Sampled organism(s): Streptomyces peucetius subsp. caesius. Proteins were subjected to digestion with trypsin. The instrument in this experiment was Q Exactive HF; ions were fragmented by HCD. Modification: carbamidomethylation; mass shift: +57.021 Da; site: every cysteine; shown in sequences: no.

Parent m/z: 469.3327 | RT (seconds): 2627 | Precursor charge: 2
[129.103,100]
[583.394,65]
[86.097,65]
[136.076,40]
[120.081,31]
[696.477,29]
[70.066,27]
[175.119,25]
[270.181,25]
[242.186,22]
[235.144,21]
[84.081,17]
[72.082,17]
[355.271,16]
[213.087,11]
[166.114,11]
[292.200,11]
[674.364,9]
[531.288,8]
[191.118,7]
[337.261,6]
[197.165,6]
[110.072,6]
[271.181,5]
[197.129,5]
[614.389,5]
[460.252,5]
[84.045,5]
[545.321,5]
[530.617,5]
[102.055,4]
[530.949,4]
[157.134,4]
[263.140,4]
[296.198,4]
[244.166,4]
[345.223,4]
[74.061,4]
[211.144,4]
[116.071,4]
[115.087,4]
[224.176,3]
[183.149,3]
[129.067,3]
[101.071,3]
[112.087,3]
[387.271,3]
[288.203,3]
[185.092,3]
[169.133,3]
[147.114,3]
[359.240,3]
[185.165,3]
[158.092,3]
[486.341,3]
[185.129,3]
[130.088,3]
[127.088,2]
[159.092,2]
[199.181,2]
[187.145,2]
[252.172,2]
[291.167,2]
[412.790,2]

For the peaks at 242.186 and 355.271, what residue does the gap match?
With a residue mass of 113.084, leucine or isoleucine (L/I) matches the gap of 113.085.

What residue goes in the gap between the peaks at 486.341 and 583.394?
A difference of 97.053 is observed; it matches proline (P), residue mass 97.053.

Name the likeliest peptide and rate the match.
IKLPVVIR
Certainty: 0.99

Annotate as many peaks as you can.
imm(P) (70.066), imm(V) (72.082), imm(K-NH3) (84.081), imm(L/I) (86.097), imm(R-NH3) (112.087), y1-NH3 (158.092), int PV-CO (169.133), y1 (175.119), int LP-CO (183.149), int PV (197.129), int LP (211.144), b2-H2O (224.176), b2 (242.186), y2 (288.203), y5^2+ (292.200), int PVV (296.198), b3-H2O (337.261), b3 (355.271), y3 (387.271), y7^2+ (412.790), y4 (486.341), y5 (583.394), y6 (696.477)

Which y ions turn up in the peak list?
y1, y2, y3, y4, y5, y6 and y7.

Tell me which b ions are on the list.
b2 and b3.

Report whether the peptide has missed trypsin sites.
Missed cleavage count: 1; located after K2.

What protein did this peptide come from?
3-methyl-2-oxobutanoate dehydrogenase (2-methylpropanoyl-transferring) (OGH68_18970, A0ABY6I8M9), residues 111 to 118.